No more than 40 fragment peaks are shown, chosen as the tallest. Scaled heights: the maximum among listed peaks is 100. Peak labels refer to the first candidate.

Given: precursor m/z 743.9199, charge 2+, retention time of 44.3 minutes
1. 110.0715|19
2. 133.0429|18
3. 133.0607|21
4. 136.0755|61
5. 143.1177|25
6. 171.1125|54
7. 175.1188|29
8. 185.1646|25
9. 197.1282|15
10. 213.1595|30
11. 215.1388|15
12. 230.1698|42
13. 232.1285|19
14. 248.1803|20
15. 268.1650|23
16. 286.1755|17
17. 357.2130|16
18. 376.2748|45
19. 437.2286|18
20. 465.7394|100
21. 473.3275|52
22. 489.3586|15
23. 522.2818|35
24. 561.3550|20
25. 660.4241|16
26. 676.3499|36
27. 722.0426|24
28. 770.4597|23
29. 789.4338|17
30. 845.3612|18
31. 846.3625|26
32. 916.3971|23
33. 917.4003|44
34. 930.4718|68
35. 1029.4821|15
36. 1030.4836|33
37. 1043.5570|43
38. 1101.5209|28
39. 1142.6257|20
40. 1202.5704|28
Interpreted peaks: 133.0607 (y1), 232.1285 (y2), 930.4718 (b7), 1043.5570 (b8), 1142.6257 (b9), 230.1698 (cleaved tag)
Proposed sequence: (tmt)-ESGIQEGLVLVN
Posterior probability: 90%
Molecular formula: C62[13C]4H112N15[15N]O22
Observed mass: 1485.825 Da
Peptide ends: one end was not made by the enzyme

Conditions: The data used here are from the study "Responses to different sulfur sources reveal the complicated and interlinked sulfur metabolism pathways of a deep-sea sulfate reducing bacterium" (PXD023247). Species: Oceanidesulfovibrio marinus. Experimental condition: run type: fraction series; strain: CS1; material: cells. Proteins were cut into peptides with trypsin. The mass spectrometer used was Q Exactive Plus, with HCD as the fragmentation method.